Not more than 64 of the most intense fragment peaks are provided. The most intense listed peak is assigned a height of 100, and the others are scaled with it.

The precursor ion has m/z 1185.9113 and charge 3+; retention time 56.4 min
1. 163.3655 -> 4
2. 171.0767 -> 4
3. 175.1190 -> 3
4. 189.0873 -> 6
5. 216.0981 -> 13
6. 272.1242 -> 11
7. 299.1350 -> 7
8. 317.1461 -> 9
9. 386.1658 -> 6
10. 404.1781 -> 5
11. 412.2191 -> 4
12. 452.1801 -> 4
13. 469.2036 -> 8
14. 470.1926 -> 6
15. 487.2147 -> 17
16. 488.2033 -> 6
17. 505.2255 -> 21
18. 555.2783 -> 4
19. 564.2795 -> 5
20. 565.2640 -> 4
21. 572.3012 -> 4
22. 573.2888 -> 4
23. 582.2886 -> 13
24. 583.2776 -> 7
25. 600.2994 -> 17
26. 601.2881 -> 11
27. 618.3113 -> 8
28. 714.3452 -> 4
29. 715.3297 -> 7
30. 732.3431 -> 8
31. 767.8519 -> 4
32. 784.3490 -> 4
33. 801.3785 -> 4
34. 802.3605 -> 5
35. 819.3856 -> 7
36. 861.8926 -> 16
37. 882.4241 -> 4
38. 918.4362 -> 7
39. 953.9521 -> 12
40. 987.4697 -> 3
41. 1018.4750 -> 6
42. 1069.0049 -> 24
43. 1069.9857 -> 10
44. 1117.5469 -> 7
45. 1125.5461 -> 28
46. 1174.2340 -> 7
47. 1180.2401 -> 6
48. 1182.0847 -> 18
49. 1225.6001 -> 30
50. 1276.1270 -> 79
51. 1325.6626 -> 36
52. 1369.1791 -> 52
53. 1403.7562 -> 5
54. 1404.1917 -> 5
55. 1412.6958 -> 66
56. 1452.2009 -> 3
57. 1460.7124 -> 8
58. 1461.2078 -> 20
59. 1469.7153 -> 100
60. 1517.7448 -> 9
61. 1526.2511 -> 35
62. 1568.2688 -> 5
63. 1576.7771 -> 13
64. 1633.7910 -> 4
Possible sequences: {"STTNTLNSSVTSLITEAISTASTYTEYREQMR": "99%"}
Modifications: none
Formula: C148H243N41O58S
Theoretical neutral mass: 3554.7046 Da
Precursor mass error: +2.1 ppm
Share of listed intensity explained: 87%
Bonds covered: 20 of 31
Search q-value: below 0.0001
From protein: Thioredoxin family protein (Celly_0898, F0RDI2)
Position in protein: 2-33
Measured neutral mass: 3554.712 Da
Order not shown by the fragments: S1-T2, S19-T20, A21-E26, Y27-M31
Ion assignments:
- 1469.7153: y26++
- 1276.1270: y22++
- 1412.6958: y25++
- 1369.1791: y24++
- 1325.6626: y23++
- 1526.2511: y27++
- 1225.6001: y21++
- 1125.5461: y19++
- 1069.0049: y18++
- 505.2255: b5
- 1461.2078: y26-NH3++
- 1182.0847: y20++
- 487.2147: b5-H2O
- 600.2994: b6-H2O
- 861.8926: y14++
- 1576.7771: y28++
- 216.0981: int TN
- 953.9521: y16++
- 272.1242: b3-H2O
- 601.2881: b6-NH3
- 317.1461: int TTN
- 1517.7448: y27-NH3++
- 1460.7124: y26-H2O++
- 618.3113: b6
- 299.1350: int TTN-H2O
- 819.3856: b8
- 918.4362: y15++
- 715.3297: b7-NH3
- 1180.2401: parent-NH3+++
- 488.2033: b5-NH3
- 1018.4750: y17++
- 386.1658: b4-H2O
- 189.0873: b2
- 404.1781: b4
- 1568.2688: y28-NH3++
- 802.3605: b8-NH3
- 882.4241: y6
- 714.3452: b7-H2O
- 171.0767: b2-H2O
- 1633.7910: y29++
- 767.8519: y12++
- 801.3785: b8-H2O
- 987.4697: b10-H2O
- 175.1190: y1

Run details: Species listed for the study: Cellulophaga lytica and Pseudosulfitobacter pseudonitzschiae. Sample conditions: material: cells from agar colonies; medium: RMAR agar (1.2% agar). The proteins had been digested by trypsin. Mass spectrometer Orbitrap Exploris 480, fragmentation HCD.